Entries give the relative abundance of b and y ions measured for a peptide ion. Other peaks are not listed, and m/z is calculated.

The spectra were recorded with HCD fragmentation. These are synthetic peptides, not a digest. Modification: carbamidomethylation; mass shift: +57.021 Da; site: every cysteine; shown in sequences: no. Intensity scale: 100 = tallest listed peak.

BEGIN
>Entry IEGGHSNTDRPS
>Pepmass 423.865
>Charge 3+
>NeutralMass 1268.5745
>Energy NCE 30
[106.050, 8] "y1+",[203.103, 33] "y2+",[243.134, 20] "b2+",[359.204, 34] "y3+",[457.210, 51] "y8++",
[474.231, 9] "y4+",[485.720, 17] "y9++",[514.231, 92] "y10++",[575.278, 25] "y5+",[578.753, 86] "y11++",
[689.321, 39] "y6+",[776.353, 100] "y7+"
END

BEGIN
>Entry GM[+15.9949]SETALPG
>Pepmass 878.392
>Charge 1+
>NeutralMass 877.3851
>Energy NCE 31
[173.092, 97] "y2+",[205.064, 64] "b2+",[286.176, 45] "y3+",[292.096, 54] "b3+",[421.139, 39] "b4+",
[593.224, 100] "b6+",[706.308, 96] "b7+"
END

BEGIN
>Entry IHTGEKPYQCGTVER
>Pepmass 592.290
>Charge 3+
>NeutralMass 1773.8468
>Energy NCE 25
[175.119, 3] "y1+",[251.150, 39] "b2+",[352.198, 6] "b3+",[555.256, 11] "y9++",[561.299, 3] "y5+",
[607.785, 1] "b10++",[619.303, 4] "y10++",[683.825, 1] "y11++",[712.335, 16] "y12++",[721.330, 6] "y6+",
[762.859, 100] "y13++",[831.389, 2] "y14++",[849.388, 3] "y7+",[1109.504, 9] "y9+"
END

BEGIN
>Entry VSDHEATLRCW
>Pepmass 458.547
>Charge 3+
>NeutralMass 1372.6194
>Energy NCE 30
[187.108, 5] "b2+",[205.097, 7] "y1+",[284.622, 3] "b5++",[317.660, 1] "y4++",[320.140, 2] "b6++",
[365.128, 9] "y2+",[368.184, 1] "y5++",[439.194, 4] "b4+",[505.257, 3] "b9++",[521.229, 22] "y3+",
[536.753, 54] "y8++",[568.236, 4] "b5+",[585.272, 7] "b10++",[594.267, 17] "y9++",[634.313, 24] "y4+",
[637.783, 100] "y10++",[639.273, 5] "b6+",[735.361, 26] "y5+",[740.321, 2] "b7+",[806.398, 38] "y6+",
[935.440, 25] "y7+",[1072.499, 1] "y8+"
END

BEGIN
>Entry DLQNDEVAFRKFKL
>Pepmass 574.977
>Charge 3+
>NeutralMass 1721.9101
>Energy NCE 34
[132.102, 62] "y1+",[229.118, 88] "b2+",[260.197, 62] "y2+",[357.177, 12] "b3+",[407.265, 12] "y3+",
[455.287, 31] "y7++",[504.821, 44] "y8++",[535.360, 6] "y4+",[569.343, 62] "y9++",[626.856, 44] "y10++",
[683.878, 100] "y11++",[691.461, 19] "y5+",[747.907, 56] "y12++",[838.530, 31] "y6+",[909.567, 81] "y7+",
[1008.635, 25] "y8+",[1137.678, 12] "y9+",[1252.705, 12] "y10+",[1366.748, 12] "y11+"
END

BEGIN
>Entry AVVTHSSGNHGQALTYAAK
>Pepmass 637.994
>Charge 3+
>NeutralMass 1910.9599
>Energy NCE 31
[147.113, 47] "y1+",[171.113, 100] "b2+",[218.150, 44] "y2+",[270.181, 31] "b3+",[289.187, 28] "y3+",
[371.229, 14] "b4+",[452.250, 17] "y4+",[495.741, 17] "b10++",[508.288, 8] "b5+",[524.252, 19] "b11++",
[530.283, 25] "y10++",[553.298, 22] "y5+",[588.281, 33] "b12++",[595.320, 14] "b6+",[615.815, 8] "y12++",
[623.800, 33] "b13++",[659.331, 17] "y13++",[666.382, 22] "y6+",[680.342, 14] "b14++",[682.352, 3] "b7+",
[702.847, 97] "y14++",[730.866, 19] "b15++",[737.419, 33] "y7+",[771.376, 86] "y15++",[812.397, 11] "b16++",
[821.900, 86] "y16++",[847.916, 11] "b17++",[853.416, 33] "b9+",[865.478, 17] "y8+",[871.434, 64] "y17++",
[883.434, 6] "b18++",[920.969, 6] "y18++",[922.499, 58] "y9+",[990.475, 6] "b10+",[1047.497, 6] "b11+",
[1059.558, 6] "y10+",[1317.655, 6] "y13+",[1404.687, 8] "y14+"
END

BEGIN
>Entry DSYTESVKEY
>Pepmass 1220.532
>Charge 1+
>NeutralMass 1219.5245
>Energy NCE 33
[203.066, 5] "b2+",[311.124, 8] "y2+",[366.130, 27] "b3+",[439.219, 100] "y3+",[467.177, 52] "b4+",
[538.287, 17] "y4+",[596.220, 22] "b5+",[625.319, 30] "y5+",[683.252, 27] "b6+",[754.362, 9] "y6+",
[855.409, 6] "y7+",[1039.458, 49] "b9+"
END

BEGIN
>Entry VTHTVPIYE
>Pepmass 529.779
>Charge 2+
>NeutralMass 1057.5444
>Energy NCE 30
[148.060, 62] "y1+",[201.123, 2] "b2+",[311.124, 100] "y2+",[318.179, 18] "b6++",[338.182, 12] "b3+",
[374.721, 2] "b7++",[439.230, 26] "b4+",[538.298, 60] "b5+",[635.351, 16] "b6+",[748.435, 49] "b7+",
[911.499, 7] "b8+"
END

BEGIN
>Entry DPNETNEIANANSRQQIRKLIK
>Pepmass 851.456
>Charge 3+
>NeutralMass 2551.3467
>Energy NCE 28
[147.113, 6] "y1+",[213.087, 12] "b2+",[327.130, 14] "b3+",[456.173, 26] "b4+",[557.220, 12] "b5+",
[591.893, 2] "y9++",[671.263, 3] "b6+",[692.431, 3] "y11++",[727.949, 6] "y12++",[784.971, 16] "y13++",
[800.306, 6] "b7+",[820.489, 55] "y14++",[877.031, 48] "y15++",[913.390, 4] "b8+",[941.553, 32] "y16++",
[998.574, 63] "y17++",[1049.098, 100] "y18++",[1113.619, 39] "y19++",[1170.641, 30] "y20++",[1203.628, 3] "b21++"
END

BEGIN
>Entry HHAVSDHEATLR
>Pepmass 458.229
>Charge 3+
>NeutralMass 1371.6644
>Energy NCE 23
[275.125, 40] "b2+",[363.698, 20] "y6++",[392.678, 40] "b7++",[457.199, 40] "b8++",[460.288, 40] "y4+",
[549.781, 100] "y10++",[589.330, 40] "y5+",[618.310, 60] "y11++"
END

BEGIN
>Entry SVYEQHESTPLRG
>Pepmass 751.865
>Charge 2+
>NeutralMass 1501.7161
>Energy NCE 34
[187.108, 34] "b2+",[232.140, 5] "y2+",[350.171, 27] "b3+",[442.277, 50] "y4+",[448.733, 38] "y8++",
[479.214, 11] "b4+",[512.762, 10] "y9++",[543.325, 20] "y5+",[577.283, 12] "y10++",[630.357, 81] "y6+",
[658.815, 60] "y11++",[708.349, 10] "y12++",[714.349, 3] "b12++",[744.331, 13] "b6+",[759.400, 90] "y7+",
[873.374, 13] "b7+",[896.458, 100] "y8+",[1024.517, 47] "y9+",[1153.560, 39] "y10+",[1316.623, 38] "y11+"
END